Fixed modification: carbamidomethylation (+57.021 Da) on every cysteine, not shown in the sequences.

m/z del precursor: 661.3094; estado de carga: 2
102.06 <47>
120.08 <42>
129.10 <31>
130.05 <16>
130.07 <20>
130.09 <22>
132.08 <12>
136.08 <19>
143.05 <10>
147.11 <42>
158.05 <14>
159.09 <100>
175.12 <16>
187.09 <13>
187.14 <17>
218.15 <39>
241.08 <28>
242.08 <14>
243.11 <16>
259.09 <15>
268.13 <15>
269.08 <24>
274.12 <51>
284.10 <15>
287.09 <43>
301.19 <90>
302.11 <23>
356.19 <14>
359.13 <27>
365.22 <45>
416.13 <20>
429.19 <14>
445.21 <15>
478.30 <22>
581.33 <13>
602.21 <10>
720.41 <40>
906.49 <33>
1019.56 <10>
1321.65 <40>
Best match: [+27.9949]-EEEWNQLFAK, probability 0.90
Elemental formula: C60H84N14O20
Calculated mass: 1320.5986 Da
Precursor error: +4.2 ppm
Explained intensity: 59%
Bond coverage: 8 of 9
Organism: Sordaria macrospora
Neutral mass: 1320.604 Da
Peak identities: 102.06 -> imm. E, 120.08 -> imm. F, 129.10 -> y1-H2O, 130.05 -> a1, 130.09 -> y1-NH3, 147.11 -> y1, 158.05 -> b1, 159.09 -> imm. W, 218.15 -> y2, 243.11 -> int(NQ), 259.09 -> a2, 269.08 -> b2-H2O, 287.09 -> b2, 356.19 -> int(NQL), 365.22 -> y3, 416.13 -> b3, 429.19 -> int(WNQ), 478.30 -> y4, 602.21 -> b4, 720.41 -> y6, 906.49 -> y7

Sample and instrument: The sample material stems from Sordaria macrospora. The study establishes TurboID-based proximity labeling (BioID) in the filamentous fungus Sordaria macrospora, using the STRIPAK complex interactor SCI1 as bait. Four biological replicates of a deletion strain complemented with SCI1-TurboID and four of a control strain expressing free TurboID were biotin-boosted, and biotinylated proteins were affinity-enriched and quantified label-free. The sample: material: mycelium; medium: Sordaria Westergaard's medium with 50 nM biotin and 40 mg/L arginine; time: 4 days growth; treatment: biotin boost 10 µM, 30 min; extract: biotin affinity purification (Strep-Tactin). The digesting enzyme was trypsin. Mass spectrometer: Q Exactive HF. Where isotope peaks gave a fragment's charge, it was converted to its singly charged m/z.